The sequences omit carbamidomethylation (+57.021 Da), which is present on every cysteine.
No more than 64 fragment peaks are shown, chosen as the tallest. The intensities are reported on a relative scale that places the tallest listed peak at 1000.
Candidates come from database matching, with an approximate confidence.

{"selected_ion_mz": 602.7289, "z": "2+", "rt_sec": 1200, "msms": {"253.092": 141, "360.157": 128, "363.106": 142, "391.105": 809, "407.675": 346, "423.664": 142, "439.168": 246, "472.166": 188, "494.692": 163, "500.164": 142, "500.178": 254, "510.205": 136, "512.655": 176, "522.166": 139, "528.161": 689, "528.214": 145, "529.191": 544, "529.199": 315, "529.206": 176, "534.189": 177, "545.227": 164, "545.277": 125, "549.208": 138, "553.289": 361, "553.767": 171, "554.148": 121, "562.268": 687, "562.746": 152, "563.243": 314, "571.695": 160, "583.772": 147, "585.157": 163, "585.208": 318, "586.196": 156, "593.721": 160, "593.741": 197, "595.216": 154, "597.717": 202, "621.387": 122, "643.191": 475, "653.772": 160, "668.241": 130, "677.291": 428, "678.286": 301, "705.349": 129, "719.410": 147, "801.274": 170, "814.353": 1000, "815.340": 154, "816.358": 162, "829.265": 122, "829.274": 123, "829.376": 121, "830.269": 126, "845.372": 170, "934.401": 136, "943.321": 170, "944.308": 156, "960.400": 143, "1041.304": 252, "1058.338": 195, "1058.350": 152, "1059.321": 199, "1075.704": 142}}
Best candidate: FY(ph)HDWNDK, 0.99
Mods: phosphorylation on Y2; Monoisotopic mass: 1203.4386 Da; Error: +3.8 ppm; Bonds covered: 7 of 7; Protein: Obg-like ATPase 1 (OLA1, Q9NTK5); Species: Homo sapiens; Observed mass: 1203.443 Da
Fragment assignments:
253.092: int(HD)
363.106: a2
391.105: b2
407.675: y6 2+
472.166: b6 2+
500.164: a3
528.161: b3
529.191: y7 2+
545.227: y4-NH3
562.268: y4
593.721: precursor-H2O 2+
643.191: b4
677.291: y5
801.274: a5
814.353: y6
829.274: b5
943.321: b6
1041.304: b7-NH3
1058.338: b7

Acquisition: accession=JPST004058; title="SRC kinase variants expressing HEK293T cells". The sample is from Homo sapiens. Peptides were produced with trypsin as the protease.